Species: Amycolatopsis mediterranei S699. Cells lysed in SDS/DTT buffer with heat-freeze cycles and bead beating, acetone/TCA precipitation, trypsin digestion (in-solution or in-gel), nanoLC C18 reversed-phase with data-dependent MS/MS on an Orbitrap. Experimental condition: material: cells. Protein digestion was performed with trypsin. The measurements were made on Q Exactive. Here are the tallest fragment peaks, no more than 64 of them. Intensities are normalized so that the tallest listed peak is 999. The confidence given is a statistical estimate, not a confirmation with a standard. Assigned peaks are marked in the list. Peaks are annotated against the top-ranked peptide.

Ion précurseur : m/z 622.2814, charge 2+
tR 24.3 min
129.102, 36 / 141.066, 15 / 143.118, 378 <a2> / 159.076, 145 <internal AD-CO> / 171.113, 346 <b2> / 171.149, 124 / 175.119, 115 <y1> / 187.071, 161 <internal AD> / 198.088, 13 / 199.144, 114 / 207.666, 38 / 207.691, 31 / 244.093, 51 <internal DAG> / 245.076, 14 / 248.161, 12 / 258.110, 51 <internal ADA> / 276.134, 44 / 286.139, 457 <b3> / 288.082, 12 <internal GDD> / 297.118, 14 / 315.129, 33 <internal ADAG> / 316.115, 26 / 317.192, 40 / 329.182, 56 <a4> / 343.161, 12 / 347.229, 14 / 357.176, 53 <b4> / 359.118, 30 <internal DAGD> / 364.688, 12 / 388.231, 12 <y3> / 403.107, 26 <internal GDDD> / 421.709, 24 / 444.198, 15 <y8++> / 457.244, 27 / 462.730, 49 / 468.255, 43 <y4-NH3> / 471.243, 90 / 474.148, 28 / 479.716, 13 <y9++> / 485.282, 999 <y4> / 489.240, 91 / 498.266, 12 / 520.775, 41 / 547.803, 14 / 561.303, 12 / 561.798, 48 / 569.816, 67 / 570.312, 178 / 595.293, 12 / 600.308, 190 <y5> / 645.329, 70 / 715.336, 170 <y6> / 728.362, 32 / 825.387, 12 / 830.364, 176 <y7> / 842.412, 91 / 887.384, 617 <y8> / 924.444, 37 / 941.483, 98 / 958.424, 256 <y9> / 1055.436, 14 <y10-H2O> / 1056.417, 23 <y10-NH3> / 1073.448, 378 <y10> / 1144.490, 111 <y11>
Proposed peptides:
1. VADAGDDDPNVR 99%
PTMs: none | Formula: C49H78N16O22 | Calculated monoisotopic mass: 1242.5477 Da | Protein match: O-methyltransferase family protein (RAM_09260, A0A9R0NTJ5) | Organism: Amycolatopsis mediterranei | Neutral mass: 1242.548 Da | Residues the ladder does not order: N10-V11